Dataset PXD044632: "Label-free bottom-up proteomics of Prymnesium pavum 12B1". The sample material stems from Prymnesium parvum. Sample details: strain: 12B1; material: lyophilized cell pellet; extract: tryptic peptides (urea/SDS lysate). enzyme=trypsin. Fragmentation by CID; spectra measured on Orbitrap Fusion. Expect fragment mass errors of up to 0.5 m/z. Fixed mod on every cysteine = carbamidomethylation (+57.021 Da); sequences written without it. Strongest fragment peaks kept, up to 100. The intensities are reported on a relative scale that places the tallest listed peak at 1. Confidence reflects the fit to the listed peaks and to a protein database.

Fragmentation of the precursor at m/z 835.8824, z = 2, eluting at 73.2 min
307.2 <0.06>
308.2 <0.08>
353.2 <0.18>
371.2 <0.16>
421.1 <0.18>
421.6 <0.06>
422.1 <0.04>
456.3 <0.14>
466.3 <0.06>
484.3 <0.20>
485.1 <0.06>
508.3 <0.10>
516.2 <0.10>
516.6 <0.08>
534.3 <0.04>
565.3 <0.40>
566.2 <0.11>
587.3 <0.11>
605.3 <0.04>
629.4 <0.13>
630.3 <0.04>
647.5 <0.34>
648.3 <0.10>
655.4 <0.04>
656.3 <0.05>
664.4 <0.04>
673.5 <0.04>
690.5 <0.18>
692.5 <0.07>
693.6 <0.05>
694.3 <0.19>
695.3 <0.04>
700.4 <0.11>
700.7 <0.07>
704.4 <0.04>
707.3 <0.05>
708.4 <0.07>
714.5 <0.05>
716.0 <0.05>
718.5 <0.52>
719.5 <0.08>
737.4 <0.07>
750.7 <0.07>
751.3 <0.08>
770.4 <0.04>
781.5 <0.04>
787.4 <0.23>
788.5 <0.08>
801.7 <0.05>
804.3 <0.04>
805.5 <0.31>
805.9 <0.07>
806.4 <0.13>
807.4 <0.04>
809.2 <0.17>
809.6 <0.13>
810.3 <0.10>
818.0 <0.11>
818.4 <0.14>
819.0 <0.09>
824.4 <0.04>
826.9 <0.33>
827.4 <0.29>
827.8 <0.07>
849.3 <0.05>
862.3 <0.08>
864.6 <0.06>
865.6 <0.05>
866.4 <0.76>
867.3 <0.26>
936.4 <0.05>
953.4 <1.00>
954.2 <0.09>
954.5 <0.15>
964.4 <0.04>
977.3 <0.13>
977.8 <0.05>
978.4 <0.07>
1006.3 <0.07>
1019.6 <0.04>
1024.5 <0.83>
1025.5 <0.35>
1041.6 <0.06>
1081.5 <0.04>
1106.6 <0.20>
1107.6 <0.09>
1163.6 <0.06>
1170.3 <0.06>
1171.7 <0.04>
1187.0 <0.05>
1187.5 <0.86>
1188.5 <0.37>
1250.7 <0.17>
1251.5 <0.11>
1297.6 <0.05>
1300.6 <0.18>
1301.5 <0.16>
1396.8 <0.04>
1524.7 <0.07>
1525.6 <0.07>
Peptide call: GISLLYASGDEGSNCK
ID confidence: 0.99
Calculated mass: 1669.7618 Da
Error: -6.9 ppm
Intensity explained: 70%
Bonds covered: 12 of 15
Source protein: Peptidase S53 domain-containing protein (AB1Y20_018195, A0AB34JMS3)
Order not fixed by the main ion series: G1-L4
Identified fragments: 307.2 y2, 353.2 b4-H2O, 371.2 b4, 421.1 y3, 456.3 a5, 466.3 b5-H2O, 484.3 b5, 508.3 y4, 565.3 y5, 566.2 y5 13C, 629.4 b6-H2O, 630.3 b6-H2O 13C, 647.5 b6, 648.3 b6 13C, 690.5 a7, 694.3 y6, 695.3 y6 13C, 700.4 b7-H2O, 718.5 b7, 719.5 b7 13C, 805.5 b8, 809.2 y7, 826.9 p-H2O 2+, 849.3 y8-NH3, 866.4 y8, 867.3 y8 13C, 936.4 y9-NH3, 953.4 y9, 954.2 y9 13C, 1006.3 y10-H2O, 1024.5 y10, 1025.5 y10 13C, 1106.6 b11, 1107.6 b11 13C, 1163.6 b12, 1187.5 y11, 1188.5 y11 13C, 1250.7 b13, 1251.5 b13 13C, 1300.6 y12, 1301.5 y12 13C, 1524.7 b15, 1525.6 b15 13C